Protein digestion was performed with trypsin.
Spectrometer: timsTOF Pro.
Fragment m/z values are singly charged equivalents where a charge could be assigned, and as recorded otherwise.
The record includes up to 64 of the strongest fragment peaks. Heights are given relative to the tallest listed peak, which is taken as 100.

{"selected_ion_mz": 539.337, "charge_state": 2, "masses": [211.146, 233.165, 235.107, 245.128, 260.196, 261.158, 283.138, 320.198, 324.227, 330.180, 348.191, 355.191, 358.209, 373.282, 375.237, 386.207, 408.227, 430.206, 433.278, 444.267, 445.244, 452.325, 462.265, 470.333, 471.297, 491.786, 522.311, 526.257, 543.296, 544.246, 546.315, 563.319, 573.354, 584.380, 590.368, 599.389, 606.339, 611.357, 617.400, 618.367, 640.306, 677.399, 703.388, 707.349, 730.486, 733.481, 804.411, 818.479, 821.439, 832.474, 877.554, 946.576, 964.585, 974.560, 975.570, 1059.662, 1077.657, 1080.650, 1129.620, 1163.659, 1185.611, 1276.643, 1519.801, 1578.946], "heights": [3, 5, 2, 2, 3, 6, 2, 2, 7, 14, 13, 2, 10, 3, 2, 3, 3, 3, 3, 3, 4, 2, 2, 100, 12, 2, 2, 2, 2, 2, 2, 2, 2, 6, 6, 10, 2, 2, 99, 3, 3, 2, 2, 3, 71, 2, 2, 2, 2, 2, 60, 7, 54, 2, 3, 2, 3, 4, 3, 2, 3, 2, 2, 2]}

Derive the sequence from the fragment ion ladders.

Precursor (2+) at m/z 539.337: neutral mass 1076.659 Da.

The y series is read from the C-terminus and starts from water plus a proton (19.018):
y2 260.196: +241.178 = a gap, perhaps K + L/I
y3 373.282: +113.086 = L/I
y4 470.333: +97.051 = P
y5 617.400: +147.067 = F
y6 730.486: +113.086 = L/I
y7 877.554: +147.068 = F
y8 964.585: +87.031 = S
The gap from the last y ion to the whole peptide (MH+) is 113.08, which corresponds to L/I

The b ions, taken from the N-terminus, build up from a proton (1.007):
b 348.191: +347.184 = a gap that this step does not resolve
b 818.479: +470.288 = a gap that this step does not resolve
MH+ - H2O - last b ion: 241.18 = a gap, perhaps K + L/I

What the steps support is LSFLFPL[gap 241.178]; they leave the rest open. Leu and Ile weigh the same, so both are written L.

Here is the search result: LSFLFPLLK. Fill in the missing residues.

The gap of 241.178 is LK, calculated 241.179.
Its calculated mass is 1076.663 Da, and the precursor gives 1076.659.

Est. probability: 99%
Peaks accounted for:
211.146 → internal-PL
233.165 → internal-FL-CO
235.107 → internal-SF
245.128 → internal-FP
260.196 → y2
261.158 → internal-FL
320.198 → a3
324.227 → internal-PLL
330.180 → b3-H2O
348.191 → b3
358.209 → internal-LFP
373.282 → y3
408.227 → internal-FLF
452.325 → y4-H2O
470.333 → y4
471.297 → internal-LFPL
617.400 → y5
730.486 → y6
818.479 → b7
877.554 → y7
946.576 → y8-H2O
964.585 → y8